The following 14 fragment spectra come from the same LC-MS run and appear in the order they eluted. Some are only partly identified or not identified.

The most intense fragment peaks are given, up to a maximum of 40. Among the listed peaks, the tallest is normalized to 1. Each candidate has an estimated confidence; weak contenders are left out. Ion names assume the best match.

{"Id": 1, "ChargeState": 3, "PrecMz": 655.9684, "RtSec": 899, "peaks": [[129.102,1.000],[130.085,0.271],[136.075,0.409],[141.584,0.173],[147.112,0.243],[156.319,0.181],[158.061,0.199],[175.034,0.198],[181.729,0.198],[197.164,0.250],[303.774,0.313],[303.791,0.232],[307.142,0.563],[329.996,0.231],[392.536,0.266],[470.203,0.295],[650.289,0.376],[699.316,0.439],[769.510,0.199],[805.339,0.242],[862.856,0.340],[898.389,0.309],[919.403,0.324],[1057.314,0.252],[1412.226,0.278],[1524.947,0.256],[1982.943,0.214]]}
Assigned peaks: y(1) at 147.11; y(2) at 307.14; y(3) at 470.20; y(7) at 898.39; y(14)^2+ at 805.34; y(15)^2+ at 862.86; y(16)^2+ at 919.40; b(13)^2+ at 699.32; y(1)-H2O at 129.10; y(1)-NH3 at 130.09; p-NH3^3+ at 650.29; Imm-Y at 136.08
Interpretation: KLDSTNANSHEGE[Methyl]VYC[Carbamidomethyl]K
Assignment confidence: low, 45%
Competing matches: KLDSTNANSHE[Methyl]GEVYC[Carbamidomethyl]K [low, 45%]

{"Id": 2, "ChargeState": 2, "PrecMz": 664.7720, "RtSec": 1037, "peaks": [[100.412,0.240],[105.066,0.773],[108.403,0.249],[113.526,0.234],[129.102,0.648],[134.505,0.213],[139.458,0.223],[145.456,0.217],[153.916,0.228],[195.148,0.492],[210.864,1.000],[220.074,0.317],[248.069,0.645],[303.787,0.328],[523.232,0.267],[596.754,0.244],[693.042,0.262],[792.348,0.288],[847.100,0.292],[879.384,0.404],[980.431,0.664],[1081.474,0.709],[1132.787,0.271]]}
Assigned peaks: no ion series assigned
Interpretation: unidentified

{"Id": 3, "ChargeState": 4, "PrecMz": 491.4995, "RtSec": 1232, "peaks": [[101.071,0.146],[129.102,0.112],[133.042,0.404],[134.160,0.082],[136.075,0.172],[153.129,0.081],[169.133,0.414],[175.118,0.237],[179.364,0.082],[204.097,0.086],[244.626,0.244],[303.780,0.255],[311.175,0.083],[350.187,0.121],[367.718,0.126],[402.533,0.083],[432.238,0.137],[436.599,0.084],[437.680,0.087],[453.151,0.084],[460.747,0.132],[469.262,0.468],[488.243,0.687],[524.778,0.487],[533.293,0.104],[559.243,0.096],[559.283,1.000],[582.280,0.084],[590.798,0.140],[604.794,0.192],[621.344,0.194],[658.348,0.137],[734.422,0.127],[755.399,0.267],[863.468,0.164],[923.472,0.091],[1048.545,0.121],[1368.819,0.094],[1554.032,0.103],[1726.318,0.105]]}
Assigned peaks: y(1) at 175.12; y(4) at 488.24; y(4)^2+ at 244.63; y(5) at 559.28; y(6) at 658.35; y(7) at 755.40; b(5) at 621.34; b(5)^2+ at 311.18; b(6) at 734.42; b(6)^2+ at 367.72; b(7) at 863.47; b(7)^2+ at 432.24; b(8)^2+ at 460.75; b(9) at 1048.55; b(9)^2+ at 524.78; b(9)^3+ at 350.19; b(10)^2+ at 604.79; Imm-Q at 101.07; Imm-C(cam) at 133.04
Interpretation: KGQH[Carbamidomethyl]LLEGQC[Carbamidomethyl]PVAPSER
Assignment confidence: low, 55%
Competing matches: K[Carbamidomethyl]GQHLLEGQC[Carbamidomethyl]PVAPSER [very low, 15%]

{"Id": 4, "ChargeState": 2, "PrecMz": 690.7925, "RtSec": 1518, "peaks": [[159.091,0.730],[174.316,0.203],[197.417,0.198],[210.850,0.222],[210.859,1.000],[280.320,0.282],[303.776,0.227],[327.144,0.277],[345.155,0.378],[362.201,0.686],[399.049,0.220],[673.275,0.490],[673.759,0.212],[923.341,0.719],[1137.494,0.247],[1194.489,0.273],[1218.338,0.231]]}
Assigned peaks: y(3) at 362.20; y(8) at 923.34; y(10) at 1137.49; y(11) at 1194.49; b(3) at 345.16; b(3)-H2O at 327.14; Imm-W at 159.09
Interpretation: WGTIC[Carbamidomethyl]NDGN[Deamidated]SQK
Assignment confidence: medium, 70%
Competing matches: WGTIC[Carbamidomethyl]N[Deamidated]DGNSQK [very low, 10%]

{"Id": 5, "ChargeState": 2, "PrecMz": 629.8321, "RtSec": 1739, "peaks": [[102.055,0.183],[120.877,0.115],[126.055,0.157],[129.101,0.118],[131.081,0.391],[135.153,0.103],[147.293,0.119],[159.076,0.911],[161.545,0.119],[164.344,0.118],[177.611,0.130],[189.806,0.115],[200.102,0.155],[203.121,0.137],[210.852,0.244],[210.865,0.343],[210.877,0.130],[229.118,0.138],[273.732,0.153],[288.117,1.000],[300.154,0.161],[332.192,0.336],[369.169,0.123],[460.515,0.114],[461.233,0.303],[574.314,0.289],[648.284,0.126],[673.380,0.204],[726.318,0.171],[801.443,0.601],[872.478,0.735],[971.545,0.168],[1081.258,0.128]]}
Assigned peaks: y(3) at 332.19; y(4) at 461.23; y(5) at 574.31; y(6) at 673.38; y(8) at 801.44; y(9) at 872.48; y(10) at 971.55; b(2) at 159.08; b(3) at 288.12; a(2) at 131.08; int AGA at 200.10; int EV at 229.12; int AEV at 300.15; Imm-E at 102.06
Interpretation: SAEVAGAVIEGAK[Carbamidomethyl]
Assignment confidence: very low, 30%
Competing matches: SAEVAGAVIE[Carbamidomethyl]GAK [very low, 15%]

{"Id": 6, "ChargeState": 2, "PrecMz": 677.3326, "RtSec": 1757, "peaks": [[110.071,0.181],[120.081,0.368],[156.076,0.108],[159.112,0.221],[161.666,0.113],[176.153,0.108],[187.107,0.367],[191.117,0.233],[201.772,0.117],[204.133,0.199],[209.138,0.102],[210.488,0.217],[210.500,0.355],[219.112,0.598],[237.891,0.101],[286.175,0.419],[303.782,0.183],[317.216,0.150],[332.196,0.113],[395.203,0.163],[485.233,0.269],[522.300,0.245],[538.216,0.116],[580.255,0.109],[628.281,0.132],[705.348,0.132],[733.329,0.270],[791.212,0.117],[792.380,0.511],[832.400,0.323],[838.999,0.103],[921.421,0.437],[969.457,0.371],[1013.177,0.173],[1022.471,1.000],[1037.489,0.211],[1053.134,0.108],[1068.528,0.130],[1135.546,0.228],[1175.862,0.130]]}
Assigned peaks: y(7) at 705.35; y(8) at 792.38; y(9) at 921.42; y(10) at 1022.47; y(11) at 1135.55; b(2) at 219.11; b(3) at 332.20; a(2) at 191.12; int AIT at 286.18; Imm-F at 120.08
Interpretation: FAITESSATTGP[Oxidation]R
Assignment confidence: very low, 35%

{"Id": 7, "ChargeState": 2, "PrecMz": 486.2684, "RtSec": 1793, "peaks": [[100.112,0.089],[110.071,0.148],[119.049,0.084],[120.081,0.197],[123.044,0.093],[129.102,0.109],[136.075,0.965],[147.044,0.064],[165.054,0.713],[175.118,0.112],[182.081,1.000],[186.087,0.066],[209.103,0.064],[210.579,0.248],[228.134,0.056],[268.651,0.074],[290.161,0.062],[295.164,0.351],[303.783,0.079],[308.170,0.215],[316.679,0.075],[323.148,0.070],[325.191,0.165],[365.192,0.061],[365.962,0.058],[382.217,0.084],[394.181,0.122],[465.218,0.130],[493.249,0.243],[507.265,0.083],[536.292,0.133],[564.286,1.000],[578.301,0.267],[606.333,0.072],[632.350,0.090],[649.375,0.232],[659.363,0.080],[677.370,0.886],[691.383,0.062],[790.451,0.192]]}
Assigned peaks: y(1) at 182.08; y(2) at 295.16; b(2) at 209.10; b(3) at 323.15; b(6) at 677.37; b(7) at 790.45; b(6)-H2O at 659.36; a(6) at 649.38; int AN at 186.09; int NL at 228.13; Imm-H at 110.07; Imm-Y at 136.08
Interpretation: HANLIQLY
Assignment confidence: fairly high, 85%
Competing matches: HANLQILY [very low, 5%]
Mods: none

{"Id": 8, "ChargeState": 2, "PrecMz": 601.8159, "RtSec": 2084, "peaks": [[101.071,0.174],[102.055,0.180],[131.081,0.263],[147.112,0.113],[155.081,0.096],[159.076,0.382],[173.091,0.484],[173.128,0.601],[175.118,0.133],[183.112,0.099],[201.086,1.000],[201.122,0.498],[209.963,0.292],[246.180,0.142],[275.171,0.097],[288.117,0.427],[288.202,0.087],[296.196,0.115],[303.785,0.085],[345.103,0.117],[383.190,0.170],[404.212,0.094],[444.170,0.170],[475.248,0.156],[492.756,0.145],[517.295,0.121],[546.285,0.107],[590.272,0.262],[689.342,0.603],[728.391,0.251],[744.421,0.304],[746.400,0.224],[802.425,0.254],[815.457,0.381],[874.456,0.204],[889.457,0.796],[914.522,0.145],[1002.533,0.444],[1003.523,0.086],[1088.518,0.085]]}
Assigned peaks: y(1) at 147.11; y(2) at 246.18; y(4) at 475.25; y(5) at 590.27; y(6) at 689.34; y(7) at 802.43; y(8) at 889.46; y(9) at 1002.53; b(2) at 201.09; b(4)-H2O at 383.19; a(2) at 173.09; int IS-CO at 173.13; int IS-H2O at 183.11; int IS at 201.12; int DND at 345.10; int VDND at 444.17; Imm-E at 102.06
Interpretation: AEISIVDNDVK
Assignment confidence: high, 99%
Mods: none

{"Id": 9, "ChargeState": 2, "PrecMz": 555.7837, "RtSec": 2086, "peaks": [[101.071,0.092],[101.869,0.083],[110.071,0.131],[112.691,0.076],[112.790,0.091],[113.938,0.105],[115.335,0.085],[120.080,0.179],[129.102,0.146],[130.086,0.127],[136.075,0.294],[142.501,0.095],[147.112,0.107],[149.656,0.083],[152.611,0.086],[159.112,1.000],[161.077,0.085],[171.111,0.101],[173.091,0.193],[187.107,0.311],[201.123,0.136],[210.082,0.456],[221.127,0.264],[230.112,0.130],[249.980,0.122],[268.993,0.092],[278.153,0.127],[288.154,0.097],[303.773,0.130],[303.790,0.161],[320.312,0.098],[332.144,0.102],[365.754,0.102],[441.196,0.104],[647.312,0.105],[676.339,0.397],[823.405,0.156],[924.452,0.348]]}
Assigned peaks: y(1) at 147.11; y(2) at 278.15; y(6) at 676.34; y(7) at 823.41; y(8) at 924.45; b(2) at 187.11; b(3) at 288.15; y(1)-H2O at 129.10; y(1)-NH3 at 130.09; a(2) at 159.11; int VT at 201.12; Imm-F at 120.08
Interpretation: SVTFNANVMK
Assignment confidence: high, 99%
Mods: none

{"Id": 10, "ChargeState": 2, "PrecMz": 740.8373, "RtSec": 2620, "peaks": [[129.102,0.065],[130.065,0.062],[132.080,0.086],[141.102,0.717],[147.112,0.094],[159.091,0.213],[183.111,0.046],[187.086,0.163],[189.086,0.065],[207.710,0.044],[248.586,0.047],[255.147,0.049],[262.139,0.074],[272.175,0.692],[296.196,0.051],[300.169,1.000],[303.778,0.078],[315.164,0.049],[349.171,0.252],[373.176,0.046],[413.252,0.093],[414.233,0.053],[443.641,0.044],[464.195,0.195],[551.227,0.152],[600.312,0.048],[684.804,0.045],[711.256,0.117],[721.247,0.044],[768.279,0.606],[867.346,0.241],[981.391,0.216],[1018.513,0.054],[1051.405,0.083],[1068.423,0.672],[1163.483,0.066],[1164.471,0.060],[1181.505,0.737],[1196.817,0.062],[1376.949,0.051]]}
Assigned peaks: y(1) at 147.11; y(2) at 262.14; y(3) at 349.17; y(4) at 464.20; y(5) at 551.23; y(6) at 711.26; y(7) at 768.28; y(8) at 867.35; y(9) at 981.39; y(10) at 1068.42; y(11) at 1181.51; b(2) at 300.17; b(3) at 413.25; y(1)-H2O at 129.10; y(10)-NH3 at 1051.41; y(11)-NH3 at 1164.47; a(2) at 272.18; int LSN at 315.16; int LSNV at 414.23; Imm-W at 159.09
Interpretation: IWLSNVGC[Carbamidomethyl]SN[Deamidated]SDK
Assignment confidence: high, 99%
Mods: carbamidomethylation on C8 and deamidation on N10

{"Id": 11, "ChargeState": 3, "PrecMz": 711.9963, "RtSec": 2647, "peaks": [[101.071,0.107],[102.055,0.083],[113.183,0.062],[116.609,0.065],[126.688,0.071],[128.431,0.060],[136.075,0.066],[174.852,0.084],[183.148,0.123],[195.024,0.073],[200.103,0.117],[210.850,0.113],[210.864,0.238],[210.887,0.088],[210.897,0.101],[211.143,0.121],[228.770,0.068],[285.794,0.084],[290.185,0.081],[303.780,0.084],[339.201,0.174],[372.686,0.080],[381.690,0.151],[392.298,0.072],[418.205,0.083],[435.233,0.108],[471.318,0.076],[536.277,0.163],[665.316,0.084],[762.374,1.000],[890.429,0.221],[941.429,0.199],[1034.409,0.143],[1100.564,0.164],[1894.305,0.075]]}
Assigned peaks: y(3) at 435.23; y(4) at 536.28; y(5) at 665.32; y(6) at 762.37; y(6)^2+ at 381.69; y(7) at 890.43; y(9) at 1100.56; b(2) at 200.10; b(10) at 1034.41; y(3)-NH3 at 418.21; y(6)-H2O^2+ at 372.69; int PL-CO at 183.15; int PL at 211.14; int PLQ at 339.20; Imm-Q at 101.07; Imm-E at 102.06; Imm-Y at 136.08
Interpretation: AQGNDGFTNEPLQPETPYR
Assignment confidence: fairly high, 90%
Mods: none

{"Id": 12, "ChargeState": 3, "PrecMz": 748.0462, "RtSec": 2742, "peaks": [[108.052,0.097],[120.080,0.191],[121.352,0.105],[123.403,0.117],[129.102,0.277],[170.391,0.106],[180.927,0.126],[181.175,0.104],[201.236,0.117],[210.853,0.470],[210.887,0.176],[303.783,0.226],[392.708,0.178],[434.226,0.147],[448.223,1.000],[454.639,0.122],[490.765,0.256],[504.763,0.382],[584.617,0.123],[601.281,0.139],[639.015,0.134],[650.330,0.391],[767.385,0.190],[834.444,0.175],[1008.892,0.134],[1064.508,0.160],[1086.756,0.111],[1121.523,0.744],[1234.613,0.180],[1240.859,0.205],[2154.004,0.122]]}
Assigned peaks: y(6) at 650.33; y(8) at 834.44; y(10) at 1064.51; y(11) at 1121.52; y(12) at 1234.61; b(7) at 767.39; b(8)^2+ at 448.22; b(9)^2+ at 504.76; y(1)-H2O at 129.10; Imm-F at 120.08
Interpretation: KADAPHFQIIGN[Deamidated]DAITDSTVK
Assignment confidence: fairly high, 85%
Mods: deamidation on N12

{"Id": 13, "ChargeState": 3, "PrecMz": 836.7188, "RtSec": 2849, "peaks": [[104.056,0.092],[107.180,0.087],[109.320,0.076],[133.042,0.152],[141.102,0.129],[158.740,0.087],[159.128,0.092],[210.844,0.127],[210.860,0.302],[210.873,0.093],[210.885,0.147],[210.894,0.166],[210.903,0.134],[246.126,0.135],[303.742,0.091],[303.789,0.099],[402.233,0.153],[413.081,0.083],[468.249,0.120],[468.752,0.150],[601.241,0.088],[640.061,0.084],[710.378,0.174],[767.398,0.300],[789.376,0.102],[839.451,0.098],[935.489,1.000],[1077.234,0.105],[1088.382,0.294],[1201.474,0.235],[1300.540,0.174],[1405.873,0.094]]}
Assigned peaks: y(4) at 402.23; y(7) at 710.38; y(8) at 767.40; y(10) at 935.49; y(10)^2+ at 468.25; b(10) at 1088.38; b(11) at 1201.47; b(11)^2+ at 601.24; b(12) at 1300.54; Imm-C(cam) at 133.04
Interpretation: STC[Carbamidomethyl]DHSN[Deamidated]DIGLVC[Carbamidomethyl]LPAGPPNPSAK
Assignment confidence: medium, 75%

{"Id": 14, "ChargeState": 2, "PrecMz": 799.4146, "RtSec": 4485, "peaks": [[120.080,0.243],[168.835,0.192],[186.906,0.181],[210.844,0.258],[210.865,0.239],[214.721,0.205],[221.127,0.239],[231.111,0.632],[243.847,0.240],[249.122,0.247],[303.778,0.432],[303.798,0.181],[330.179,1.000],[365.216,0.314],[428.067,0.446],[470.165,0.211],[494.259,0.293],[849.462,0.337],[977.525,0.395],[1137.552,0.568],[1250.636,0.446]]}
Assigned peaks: no ion series assigned
Interpretation: none found

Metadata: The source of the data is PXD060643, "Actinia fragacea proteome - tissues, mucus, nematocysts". Species sampled: Actinia fragacea. enzyme=trypsin. Fragment spectra were generated by HCD and measured on Q Exactive HF.